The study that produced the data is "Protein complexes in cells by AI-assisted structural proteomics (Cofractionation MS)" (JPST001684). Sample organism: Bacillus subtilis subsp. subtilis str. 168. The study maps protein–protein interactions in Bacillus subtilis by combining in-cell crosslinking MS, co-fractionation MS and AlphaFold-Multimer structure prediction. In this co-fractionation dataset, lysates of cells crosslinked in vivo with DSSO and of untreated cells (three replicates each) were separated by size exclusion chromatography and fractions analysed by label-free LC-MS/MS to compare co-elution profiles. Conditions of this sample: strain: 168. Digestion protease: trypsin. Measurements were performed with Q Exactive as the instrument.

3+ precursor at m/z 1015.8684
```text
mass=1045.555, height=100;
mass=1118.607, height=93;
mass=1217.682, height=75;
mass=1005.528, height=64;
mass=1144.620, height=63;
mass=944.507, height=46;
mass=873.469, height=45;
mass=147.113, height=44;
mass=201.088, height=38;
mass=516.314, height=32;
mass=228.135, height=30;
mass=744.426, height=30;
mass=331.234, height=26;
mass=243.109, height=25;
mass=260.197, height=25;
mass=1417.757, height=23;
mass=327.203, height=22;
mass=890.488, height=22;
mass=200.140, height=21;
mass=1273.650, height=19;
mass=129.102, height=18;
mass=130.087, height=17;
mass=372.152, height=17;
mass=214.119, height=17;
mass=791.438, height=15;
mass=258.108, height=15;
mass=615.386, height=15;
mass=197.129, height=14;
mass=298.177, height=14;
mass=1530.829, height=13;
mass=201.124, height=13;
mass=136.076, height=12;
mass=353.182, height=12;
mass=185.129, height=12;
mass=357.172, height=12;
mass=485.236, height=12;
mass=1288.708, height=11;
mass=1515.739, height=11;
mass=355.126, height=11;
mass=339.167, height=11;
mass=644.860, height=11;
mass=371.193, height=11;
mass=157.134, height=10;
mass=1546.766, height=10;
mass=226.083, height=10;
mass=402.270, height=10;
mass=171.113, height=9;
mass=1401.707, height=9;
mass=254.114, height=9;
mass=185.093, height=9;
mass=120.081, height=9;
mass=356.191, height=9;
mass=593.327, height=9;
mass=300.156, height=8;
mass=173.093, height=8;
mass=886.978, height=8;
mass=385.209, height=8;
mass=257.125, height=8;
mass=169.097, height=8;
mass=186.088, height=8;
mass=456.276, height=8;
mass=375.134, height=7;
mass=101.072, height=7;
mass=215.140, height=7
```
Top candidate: VPTPN[Ammonia-loss]VSLVDLVAELNQEVTAEEVNAALK (confidence 0.70)
Fragment annotation:
* 101.072 = imm(Q)
* 129.102 = y1-H2O
* 130.087 = y1-NH3
* 147.113 = y1
* 157.134 = internal-AL-CO
* 171.113 = internal-VA
* 173.093 = internal-TA
* 185.129 = internal-AL
* 186.088 = internal-NA
* 197.129 = b2
* 200.140 = internal-LN-CO
* 201.088 = internal-AE
* 201.124 = internal-SL
* 214.119 = internal-VN
* 228.135 = internal-LN
* 243.109 = internal-NQ
* 257.125 = internal-NAA
* 258.108 = internal-QE
* 260.197 = y2
* 298.177 = b3
* 300.156 = internal-VAE
* 331.234 = y3
* 356.191 = internal-LNQ
* 372.152 = internal-NQE
* 402.270 = y4
* 485.236 = internal-ELNQ
* 516.314 = y5
* 593.327 = internal-PN[Ammonia-loss]VSLV
* 615.386 = y6
* 744.426 = y7
* 791.438 = b8
* 873.469 = y8
* 890.488 = b9
* 944.507 = y9
* 1005.528 = b10
* 1045.555 = y10
* 1118.607 = b11
* 1144.620 = y11
* 1217.682 = b12
* 1273.650 = y12
* 1288.708 = b13
* 1401.707 = y13
* 1417.757 = b14
* 1530.829 = b15